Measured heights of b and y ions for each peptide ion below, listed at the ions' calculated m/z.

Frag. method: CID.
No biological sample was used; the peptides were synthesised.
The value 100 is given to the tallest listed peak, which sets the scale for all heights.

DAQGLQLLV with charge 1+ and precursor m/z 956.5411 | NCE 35
315.130  1 (b3)
344.254  1 (y3)
372.151  1 (b4)
472.313  3 (y4)
485.235  3 (b5)
585.397  1 (y5)
613.294  8 (b6)
642.419  1 (y6)
726.378  43 (b7)
770.477  4 (y7)
839.462  100 (b8)
841.514  1 (y8)

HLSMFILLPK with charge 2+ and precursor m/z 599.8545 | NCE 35
244.166  27 (y2)
251.150  37 (b2)
292.213  1 (y5++)
338.182  4 (b3)
357.250  6 (y3)
365.191  1 (b6++)
421.733  3 (b7++)
431.267  1 (y7++)
469.223  4 (b4)
470.334  4 (y4)
474.783  1 (y8++)
478.275  2 (b8++)
526.802  2 (b9++)
531.325  1 (y9++)
583.418  6 (y5)
616.291  3 (b5)
729.375  7 (b6)
730.486  9 (y6)
842.459  19 (b7)
861.527  11 (y7)
948.559  100 (y8)
955.543  49 (b8)
1052.596  2 (b9)
1061.643  18 (y9)

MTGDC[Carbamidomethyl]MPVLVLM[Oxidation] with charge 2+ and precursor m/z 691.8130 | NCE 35
233.095  4 (b2)
279.137  62 (y2)
290.117  1 (b3)
378.206  28 (y3)
405.144  5 (b4)
491.290  40 (y4)
565.174  9 (b5)
590.358  5 (y5)
793.268  2 (b7)
818.451  7 (y7)
892.336  30 (b8)
978.482  3 (y8)
1005.420  33 (b9)
1104.489  100 (b10)
1150.531  1 (y10)
1217.573  69 (b11)

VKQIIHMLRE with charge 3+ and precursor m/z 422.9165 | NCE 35
114.589  1 (b2++)
148.060  1 (y1)
152.584  1 (y2++)
209.126  1 (y3++)
228.171  16 (b2)
235.160  1 (b4++)
274.647  1 (y4++)
291.702  1 (b5++)
304.162  4 (y2)
343.176  30 (y5++)
356.229  6 (b3)
360.232  14 (b6++)
399.718  12 (y6++)
417.246  17 (y3)
425.752  1 (b7++)
456.260  13 (y7++)
469.313  5 (b4)
482.294  1 (b8++)
520.289  100 (y8++)
548.286  44 (y4)
560.345  1 (b9++)
582.397  5 (b5)
584.337  88 (y9++)
685.345  21 (y5)
719.456  2 (b6)
798.429  10 (y6)
850.497  1 (b7)
911.513  2 (y7)
963.581  1 (b8)
1039.572  1 (y8)

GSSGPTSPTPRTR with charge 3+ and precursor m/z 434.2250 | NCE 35
145.061  7 (b2)
175.119  1 (y1)
232.093  1 (b3)
265.164  1 (y4++)
276.167  1 (y2)
289.114  13 (b4)
364.214  9 (y6++)
386.167  100 (b5)
407.730  9 (y7++)
458.254  9 (y8++)
487.215  1 (b6)
506.780  100 (y9++)
513.254  1 (b11++)
529.320  1 (y4)
535.291  58 (y10++)
563.778  1 (b12++)
574.247  1 (b7)
578.807  84 (y11++)
622.323  1 (y12++)
630.368  1 (y5)
772.347  1 (b9)
814.453  1 (y7)

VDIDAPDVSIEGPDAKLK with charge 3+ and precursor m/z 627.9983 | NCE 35
215.103  12 (b2)
230.168  1 (y4++)
260.197  1 (y2)
328.187  6 (b3)
336.208  1 (y6++)
364.719  1 (y7++)
388.292  1 (y3)
429.240  1 (y8++)
443.214  5 (b4)
459.329  1 (y4)
514.251  7 (b5)
529.298  1 (y10++)
574.356  1 (y5)
578.832  2 (y11++)
611.304  2 (b6)
636.346  1 (y12++)
671.409  1 (y6)
684.872  28 (y13++)
720.391  31 (y14++)
726.330  1 (b7)
728.430  3 (y7)
777.904  69 (y15++)
811.899  1 (b16++)
825.399  3 (b8)
834.446  100 (y16++)
857.473  1 (y8)
868.441  2 (b17++)
891.960  46 (y17++)
912.431  1 (b9)
970.557  1 (y9)
1025.515  1 (b10)
1057.589  1 (y10)
1154.558  1 (b11)
1156.657  1 (y11)
1211.579  1 (b12)
1271.684  1 (y12)
1368.737  1 (y13)
1423.659  1 (b14)
1439.774  1 (y14)
1554.801  1 (y15)

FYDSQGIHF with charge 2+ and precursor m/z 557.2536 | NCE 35
166.086  1 (y1)
237.129  1 (y4++)
301.158  1 (y5++)
303.145  13 (y2)
311.139  23 (b2)
402.188  1 (y7++)
416.229  2 (y3)
426.166  15 (b3)
473.251  21 (y4)
474.714  11 (b8++)
483.719  3 (y8++)
513.198  4 (b4)
601.309  5 (y5)
641.257  7 (b5)
688.341  22 (y6)
698.278  1 (b6)
803.368  100 (y7)
811.362  7 (b7)
948.421  3 (b8)
966.432  6 (y8)

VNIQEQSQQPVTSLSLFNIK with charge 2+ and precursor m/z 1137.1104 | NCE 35
327.203  1 (b3)
374.240  5 (y3)
455.261  2 (b4)
521.308  13 (y4)
584.304  4 (b5)
634.392  8 (y5)
712.362  5 (b6)
721.424  26 (y6)
781.433  4 (y14++)
799.394  6 (b7)
834.508  9 (y7)
845.462  1 (y15++)
921.540  19 (y8)
927.453  12 (b8)
974.013  9 (y17++)
1022.588  39 (y9)
1030.555  10 (y18++)
1055.512  51 (b9)
1087.576  1 (y19++)
1121.656  3 (y10)
1152.564  1 (b10)
1218.709  100 (y11)
1251.633  15 (b11)
1346.768  24 (y12)
1352.680  6 (b12)
1439.713  3 (b13)
1474.826  10 (y13)
1552.797  9 (b14)
1561.858  15 (y14)
1639.829  4 (b15)
1689.917  8 (y15)
1752.913  7 (b16)
1818.960  6 (y16)
1899.981  5 (b17)
1947.018  1 (y17)

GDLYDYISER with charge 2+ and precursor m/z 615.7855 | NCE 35
175.119  1 (y1)
286.140  18 (b3)
304.162  8 (y2)
334.174  1 (y5++)
391.194  65 (y3)
449.203  16 (b4)
473.219  3 (y7++)
504.278  32 (y4)
529.761  38 (y8++)
564.230  19 (b5)
587.275  2 (y9++)
667.341  39 (y5)
727.293  21 (b6)
782.368  100 (y6)
840.377  43 (b7)
927.409  10 (b8)
945.431  62 (y7)
1056.452  3 (b9)
1058.515  4 (y8)

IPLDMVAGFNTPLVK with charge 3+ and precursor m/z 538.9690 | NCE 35
180.136  1 (y3++)
211.144  6 (b2)
246.181  6 (y2)
279.186  6 (y5++)
324.228  2 (b3)
336.208  6 (y6++)
359.265  3 (y3)
438.253  24 (y8++)
439.255  15 (b4)
456.318  24 (y4)
473.771  23 (y9++)
557.366  32 (y5)
570.296  12 (b5)
646.339  2 (y12++)
669.364  37 (b6)
671.409  68 (y6)
702.881  10 (y13++)
740.401  41 (b7)
751.408  8 (y14++)
797.423  100 (b8)
818.477  9 (y7)
875.499  10 (y8)
944.491  12 (b9)
946.536  6 (y9)
1058.534  4 (b10)
1159.582  3 (b11)
1369.718  2 (b13)

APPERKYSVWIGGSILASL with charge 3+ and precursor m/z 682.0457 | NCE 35
219.134  6 (y2)
266.150  1 (b3)
276.150  1 (b5++)
290.171  2 (y3)
340.198  1 (b6++)
395.193  1 (b4)
403.255  2 (y4)
465.246  1 (b8++)
514.780  3 (b9++)
516.339  1 (y5)
551.294  3 (b5)
603.371  3 (y6)
607.819  5 (b10++)
660.393  6 (y7)
664.362  24 (b11++)
692.872  1 (b12++)
717.414  2 (y8)
721.383  2 (b13++)
747.422  1 (y14++)
764.899  4 (b14++)
821.441  28 (b15++)
825.472  1 (y15++)
830.498  2 (y9)
842.452  1 (b7)
877.983  58 (b16++)
889.994  1 (y16++)
913.502  100 (b17++)
929.484  2 (b8)
938.520  5 (y17++)
957.018  39 (b18++)
1016.578  1 (y10)
1028.552  1 (b9)
1115.646  1 (y11)
1202.678  1 (y12)
1214.632  1 (b10)
1327.716  1 (b11)
1441.759  1 (b13)
1754.959  1 (b16)

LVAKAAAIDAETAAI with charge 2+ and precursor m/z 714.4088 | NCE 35
203.139  1 (y2)
213.160  1 (b2)
274.176  3 (y3)
284.197  3 (b3)
313.205  1 (b7++)
375.224  6 (y4)
412.292  4 (b4)
427.261  2 (b9++)
462.779  1 (b10++)
483.329  4 (b5)
504.266  5 (y5)
527.301  6 (b11++)
554.366  21 (b6)
572.814  1 (y12++)
575.304  14 (y6)
577.824  20 (b12++)
608.333  8 (y13++)
613.343  66 (b13++)
625.403  32 (b7)
648.862  90 (b14++)
657.867  5 (y14++)
690.330  41 (y7)
738.487  100 (b8)
803.415  14 (y8)
853.514  14 (b9)
874.452  10 (y9)
924.551  12 (b10)
945.489  3 (y10)
1016.526  2 (y11)
1053.594  20 (b11)
1144.621  1 (y12)
1154.642  11 (b12)
1215.658  2 (y13)
1225.679  19 (b13)
1296.716  5 (b14)
1314.726  1 (y14)

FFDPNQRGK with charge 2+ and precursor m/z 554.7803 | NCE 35
204.134  1 (y2)
244.651  1 (y4++)
295.144  15 (b2)
301.672  1 (y5++)
350.198  78 (y6++)
360.235  3 (y3)
407.712  28 (y7++)
410.171  44 (b3)
453.217  1 (b7++)
481.246  12 (y8++)
481.728  12 (b8++)
488.294  4 (y4)
507.224  1 (b4)
602.337  6 (y5)
621.267  1 (b5)
699.390  100 (y6)
749.325  1 (b6)
814.417  29 (y7)
905.426  2 (b7)
961.485  1 (y8)
962.448  2 (b8)